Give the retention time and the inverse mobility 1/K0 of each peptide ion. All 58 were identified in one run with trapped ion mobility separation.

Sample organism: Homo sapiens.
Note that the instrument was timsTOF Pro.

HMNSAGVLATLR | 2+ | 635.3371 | 41.3 min | 0.953
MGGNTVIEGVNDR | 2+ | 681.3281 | 38.1 min | 0.980
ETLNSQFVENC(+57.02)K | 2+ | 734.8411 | 39.3 min | 1.007
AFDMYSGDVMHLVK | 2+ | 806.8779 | 68.9 min | 1.137
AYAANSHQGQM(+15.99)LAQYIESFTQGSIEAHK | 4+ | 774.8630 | 76.1 min | 0.981
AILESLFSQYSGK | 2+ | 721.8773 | 78.4 min | 1.001
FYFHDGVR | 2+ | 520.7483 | 35.3 min | 0.877
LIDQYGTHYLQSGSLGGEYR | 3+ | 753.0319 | 56.6 min | 1.031
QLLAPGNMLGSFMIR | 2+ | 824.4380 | 93.6 min | 1.058
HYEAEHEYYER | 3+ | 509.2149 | 19.7 min | 0.842
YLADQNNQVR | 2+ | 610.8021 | 23.9 min | 0.896
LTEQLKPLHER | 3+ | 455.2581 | 26.3 min | 0.794
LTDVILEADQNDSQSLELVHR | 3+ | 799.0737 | 69.2 min | 1.064
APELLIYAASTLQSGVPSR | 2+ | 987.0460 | 90.5 min | 1.164
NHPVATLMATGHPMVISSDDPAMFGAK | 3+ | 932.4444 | 66.2 min | 1.037
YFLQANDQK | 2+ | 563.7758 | 34.3 min | 0.905
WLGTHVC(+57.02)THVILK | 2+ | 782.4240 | 45.3 min | 1.082
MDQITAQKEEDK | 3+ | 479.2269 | 19.6 min | 0.781
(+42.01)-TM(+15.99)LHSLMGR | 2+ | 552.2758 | 44.5 min | 0.894
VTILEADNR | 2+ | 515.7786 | 35.8 min | 0.856
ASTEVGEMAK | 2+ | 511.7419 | 21.7 min | 0.833
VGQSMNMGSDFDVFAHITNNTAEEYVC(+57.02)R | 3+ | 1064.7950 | 85.1 min | 1.067
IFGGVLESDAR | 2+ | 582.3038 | 52.3 min | 0.936
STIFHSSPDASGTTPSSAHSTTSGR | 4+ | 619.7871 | 28.4 min | 0.907
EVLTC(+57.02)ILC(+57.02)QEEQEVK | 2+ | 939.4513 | 72.6 min | 1.164
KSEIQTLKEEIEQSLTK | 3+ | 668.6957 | 69.7 min | 0.895
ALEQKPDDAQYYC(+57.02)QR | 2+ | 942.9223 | 30.7 min | 1.111
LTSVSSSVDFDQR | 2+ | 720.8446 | 44.9 min | 0.989
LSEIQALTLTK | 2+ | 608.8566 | 58.8 min | 0.930
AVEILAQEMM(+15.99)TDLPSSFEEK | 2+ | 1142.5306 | 81.6 min | 1.260
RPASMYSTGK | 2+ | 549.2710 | 9.6 min | 0.830
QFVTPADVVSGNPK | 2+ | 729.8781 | 53.2 min | 0.993
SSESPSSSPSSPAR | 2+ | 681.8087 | 17.1 min | 0.939
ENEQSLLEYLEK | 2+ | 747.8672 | 72.6 min | 1.022
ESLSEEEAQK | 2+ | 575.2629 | 20.1 min | 0.876
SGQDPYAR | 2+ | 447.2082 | 11.7 min | 0.800
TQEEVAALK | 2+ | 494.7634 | 27.0 min | 0.864
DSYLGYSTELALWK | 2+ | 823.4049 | 85.8 min | 1.074
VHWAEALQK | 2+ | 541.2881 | 33.3 min | 0.882
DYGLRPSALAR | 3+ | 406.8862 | 41.1 min | 0.768
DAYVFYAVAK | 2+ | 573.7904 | 60.3 min | 0.927
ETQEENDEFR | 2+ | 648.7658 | 22.4 min | 0.913
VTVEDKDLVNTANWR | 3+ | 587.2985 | 51.3 min | 0.842
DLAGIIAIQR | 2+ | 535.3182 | 67.2 min | 0.898
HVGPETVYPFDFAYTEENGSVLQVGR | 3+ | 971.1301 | 84.1 min | 1.037
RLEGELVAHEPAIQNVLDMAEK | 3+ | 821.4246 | 73.0 min | 0.977
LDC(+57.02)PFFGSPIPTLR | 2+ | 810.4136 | 84.1 min | 1.062
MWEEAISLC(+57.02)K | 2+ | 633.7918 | 59.3 min | 0.958
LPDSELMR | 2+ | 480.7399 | 40.6 min | 0.819
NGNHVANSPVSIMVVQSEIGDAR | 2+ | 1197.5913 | 64.4 min | 1.274
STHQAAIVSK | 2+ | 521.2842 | 2.6 min | 0.841
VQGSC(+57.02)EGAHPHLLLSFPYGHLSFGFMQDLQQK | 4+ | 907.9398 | 87.8 min | 1.134
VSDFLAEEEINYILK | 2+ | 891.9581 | 93.2 min | 1.132
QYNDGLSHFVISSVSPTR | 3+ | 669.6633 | 63.2 min | 0.868
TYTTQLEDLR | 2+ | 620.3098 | 46.9 min | 0.944
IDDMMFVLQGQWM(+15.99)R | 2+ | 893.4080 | 86.7 min | 1.105
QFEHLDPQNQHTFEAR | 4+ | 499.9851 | 37.3 min | 0.845
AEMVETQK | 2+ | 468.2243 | 14.8 min | 0.817